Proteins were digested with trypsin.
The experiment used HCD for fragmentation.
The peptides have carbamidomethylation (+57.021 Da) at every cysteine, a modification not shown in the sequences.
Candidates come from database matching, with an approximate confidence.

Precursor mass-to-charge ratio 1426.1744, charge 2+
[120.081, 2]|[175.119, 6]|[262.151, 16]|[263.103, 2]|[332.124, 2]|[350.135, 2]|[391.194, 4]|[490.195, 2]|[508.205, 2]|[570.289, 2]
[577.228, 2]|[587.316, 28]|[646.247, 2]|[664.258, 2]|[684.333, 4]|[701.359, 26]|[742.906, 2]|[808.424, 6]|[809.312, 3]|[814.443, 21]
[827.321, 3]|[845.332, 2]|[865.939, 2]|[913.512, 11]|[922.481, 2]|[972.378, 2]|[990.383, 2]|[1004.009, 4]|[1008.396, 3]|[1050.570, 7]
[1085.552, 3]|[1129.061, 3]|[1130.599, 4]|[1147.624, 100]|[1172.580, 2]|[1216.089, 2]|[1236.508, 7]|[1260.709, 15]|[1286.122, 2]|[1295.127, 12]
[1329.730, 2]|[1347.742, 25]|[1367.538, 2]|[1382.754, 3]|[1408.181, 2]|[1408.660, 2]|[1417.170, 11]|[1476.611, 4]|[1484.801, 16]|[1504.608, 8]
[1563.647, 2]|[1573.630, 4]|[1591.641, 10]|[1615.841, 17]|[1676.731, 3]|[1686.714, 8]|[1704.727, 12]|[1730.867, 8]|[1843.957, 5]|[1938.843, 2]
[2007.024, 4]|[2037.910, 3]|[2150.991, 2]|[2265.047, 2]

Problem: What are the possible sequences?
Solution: FDSASSSYYLDMHSLPHVINPVESR
Estimated probability: 0.99

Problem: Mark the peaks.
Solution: 1147.624 [y10] | 587.316 [y5] | 701.359 [y6] | 1347.742 [y12] | 814.443 [y7] | 1615.841 [y14] | 1484.801 [y13] | 262.151 [y2] | 1260.709 [y11] | 1295.127 [y23++] | 1704.727 [b15] | 1417.170 [prec-H2O++] | 913.512 [y8] | 1591.641 [b14] | 1504.608 [b13] | 1686.714 [b15-H2O] | 1730.867 [y15] | 1050.570 [y9] | 1236.508 [b11] | 808.424 [y14++] | 175.119 [y1] | 1843.957 [y16] | 391.194 [y3] | 1573.630 [b14-H2O] | 1130.599 [y10-NH3] | 684.333 [y6-NH3] | 1476.611 [a13] | 1004.009 [y17++] | 2007.024 [y17] | 827.321 [b8-H2O] | 1085.552 [y18++] | 1129.061 [y19++] | 2037.910 [b18] | 1008.396 [b9] | 1676.731 [a15] | 350.135 [b3] | 2150.991 [b19] | 1216.089 [y21++] | 1172.580 [y20++] | 865.939 [y15++] | 845.332 [b8] | 1938.843 [b17] | 990.383 [b9-H2O] | 2265.047 [b20] | 570.289 [y5-NH3] | 922.481 [y16++] | 664.258 [b7-H2O] | 1286.122 [y23-H2O++] | 120.081 [imm. F] | 332.124 [b3-H2O] | 490.195 [b5-H2O] | 1367.538 [b12] | 1329.730 [y12-H2O] | 508.205 [b5] | 1563.647 [a14] | 577.228 [b6-H2O] | 742.906 [y13++] | 263.103 [b2]

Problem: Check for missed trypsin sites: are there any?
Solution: No missed sites.